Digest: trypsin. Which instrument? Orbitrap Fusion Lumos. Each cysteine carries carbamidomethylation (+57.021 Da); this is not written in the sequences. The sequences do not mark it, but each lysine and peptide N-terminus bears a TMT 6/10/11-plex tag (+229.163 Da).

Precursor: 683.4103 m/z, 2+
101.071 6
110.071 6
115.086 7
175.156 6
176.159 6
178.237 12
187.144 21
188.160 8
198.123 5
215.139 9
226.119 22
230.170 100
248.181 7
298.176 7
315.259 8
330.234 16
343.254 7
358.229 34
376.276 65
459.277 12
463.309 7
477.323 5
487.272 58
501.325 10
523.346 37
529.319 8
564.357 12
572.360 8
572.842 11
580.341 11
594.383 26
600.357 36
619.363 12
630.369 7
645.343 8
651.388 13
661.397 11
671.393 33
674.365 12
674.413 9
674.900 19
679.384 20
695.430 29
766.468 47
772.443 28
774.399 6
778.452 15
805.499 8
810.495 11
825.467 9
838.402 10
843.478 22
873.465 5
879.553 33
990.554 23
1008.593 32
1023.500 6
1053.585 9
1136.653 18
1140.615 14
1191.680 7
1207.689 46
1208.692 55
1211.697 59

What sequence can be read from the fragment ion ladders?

The precursor sits at m/z 683.4103 with charge 2+, so the neutral mass is 1364.806 Da.

Stepping through the y ions from the C-terminus, beginning from water plus a proton (19.018):
y1 376.276: +357.258 = K(+229.16)
y2 523.346: +147.070 = F
y3 594.383: +71.037 = A
y4 695.430: +101.047 = T
y5 766.468: +71.038 = A
y6 879.553: +113.085 = L/I
y7 1008.593: +129.040 = E
Final y -> MH+: 357.22 = Q with the terminal +229.16

b series from the N-terminal end, starting value H+ (1.007):
b1 358.229: +357.222 = Q with the terminal +229.16
b2 487.272: +129.043 = E
b3 600.357: +113.085 = L/I
b4 671.393: +71.036 = A
b5 772.443: +101.050 = T
b6 843.478: +71.035 = A
b7 990.554: +147.076 = F
MH+ minus water minus the last b ion: 357.25 = K(+229.16)

The spectrum is assigned to QEIATAFK, calculated mass 1364.807 Da. The mass differences alone cannot distinguish L from I.

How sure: 99%
Interpreted peaks: 101.071 is Imm-Q | 230.170 is whole tag | 330.234 is a1 | 358.229 is b1 | 376.276 is y1 | 459.277 is a2 | 487.272 is b2 | 523.346 is y2 | 572.360 is a3 | 594.383 is y3 | 600.357 is b3 | 671.393 is b4 | 674.413 is parent-H2O^2+ | 674.900 is parent-NH3^2+ | 695.430 is y4 | 766.468 is y5 | 772.443 is b5 | 825.467 is b6-H2O | 843.478 is b6 | 879.553 is y6 | 990.554 is b7 | 1008.593 is y7